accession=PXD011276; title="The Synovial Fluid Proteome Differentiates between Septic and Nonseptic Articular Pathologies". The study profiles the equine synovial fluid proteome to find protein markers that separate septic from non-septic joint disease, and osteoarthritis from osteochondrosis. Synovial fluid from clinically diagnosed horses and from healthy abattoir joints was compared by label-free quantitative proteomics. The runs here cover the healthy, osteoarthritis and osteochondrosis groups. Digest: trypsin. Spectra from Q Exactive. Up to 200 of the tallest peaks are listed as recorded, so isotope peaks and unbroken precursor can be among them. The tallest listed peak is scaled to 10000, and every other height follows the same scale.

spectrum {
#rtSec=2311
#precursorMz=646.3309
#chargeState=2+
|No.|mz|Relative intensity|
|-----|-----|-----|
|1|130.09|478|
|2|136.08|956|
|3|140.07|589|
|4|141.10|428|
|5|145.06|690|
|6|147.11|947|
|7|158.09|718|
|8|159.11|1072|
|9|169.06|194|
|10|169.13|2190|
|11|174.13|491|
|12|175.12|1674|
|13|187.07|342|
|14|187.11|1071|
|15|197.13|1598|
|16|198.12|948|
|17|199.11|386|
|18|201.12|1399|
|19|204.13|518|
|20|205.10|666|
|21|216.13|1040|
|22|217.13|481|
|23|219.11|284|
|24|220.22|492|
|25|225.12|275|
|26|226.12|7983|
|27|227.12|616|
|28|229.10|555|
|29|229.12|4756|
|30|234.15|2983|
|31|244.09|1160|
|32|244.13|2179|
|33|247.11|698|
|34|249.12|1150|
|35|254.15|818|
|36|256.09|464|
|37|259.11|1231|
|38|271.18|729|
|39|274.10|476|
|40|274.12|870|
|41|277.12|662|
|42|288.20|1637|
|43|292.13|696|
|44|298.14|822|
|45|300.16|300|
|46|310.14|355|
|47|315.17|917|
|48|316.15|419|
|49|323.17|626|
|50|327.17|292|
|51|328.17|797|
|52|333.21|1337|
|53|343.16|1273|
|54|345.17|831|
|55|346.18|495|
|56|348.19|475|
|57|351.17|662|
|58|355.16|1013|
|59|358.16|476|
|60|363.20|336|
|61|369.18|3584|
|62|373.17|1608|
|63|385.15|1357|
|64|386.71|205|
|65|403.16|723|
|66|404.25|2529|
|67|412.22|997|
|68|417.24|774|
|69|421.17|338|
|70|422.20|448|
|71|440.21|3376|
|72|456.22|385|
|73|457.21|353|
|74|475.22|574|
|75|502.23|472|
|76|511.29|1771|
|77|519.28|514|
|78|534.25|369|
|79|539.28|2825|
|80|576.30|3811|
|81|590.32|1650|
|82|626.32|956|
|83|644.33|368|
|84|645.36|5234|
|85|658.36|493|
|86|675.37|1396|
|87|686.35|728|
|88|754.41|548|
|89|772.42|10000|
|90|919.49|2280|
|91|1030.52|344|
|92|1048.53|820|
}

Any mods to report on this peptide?
Modifications to report: none.

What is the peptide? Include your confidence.
GSVEFPVGDAVSK - 99%

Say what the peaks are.
130.09 y_1-NH3
145.06 b_2
147.11 y_1
159.11 int. SV-CO
169.13 int. PV-CO
187.07 int. DA
187.11 int. SV
197.13 int. PV
201.12 int. VE-CO
216.13 a_3
226.12 b_3-H2O
227.12 b_3-H2O isotope
229.12 int. VE
234.15 y_2
244.09 int. GDA
244.13 b_3
249.12 int. EF-CO
254.15 int. PVG
259.11 int. EF-H2O
277.12 int. EF
298.14 int. SVE-H2O
316.15 int. SVE
333.21 y_3
343.16 int. VGDA
345.17 a_4
355.16 b_4-H2O
369.18 int. PVGD
373.17 b_4
386.71 y_8²⁺
404.25 y_4
440.21 int. PVGDA
502.23 b_5-H2O
519.28 y_5
539.28 int. PVGDAV
576.30 y_6
675.37 y_7
754.41 y_8-H2O
772.42 y_8
919.49 y_9
1030.52 y_10-H2O
1048.53 y_10

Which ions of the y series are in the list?
y1, y2, y3, y4, y5, y6, y7, y8, y9 and y10.

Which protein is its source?
C4a anaphylatoxin (LOC100059239, A0A9L0R7H5), residues 917 to 929.

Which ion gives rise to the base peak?
m/z 772.42 corresponds to y_8, i.e. the last 8 residues (PVGDAVSK), charge 1+.

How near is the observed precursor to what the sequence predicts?
The theoretical m/z is 646.3301, which gives an error of +1.3 ppm.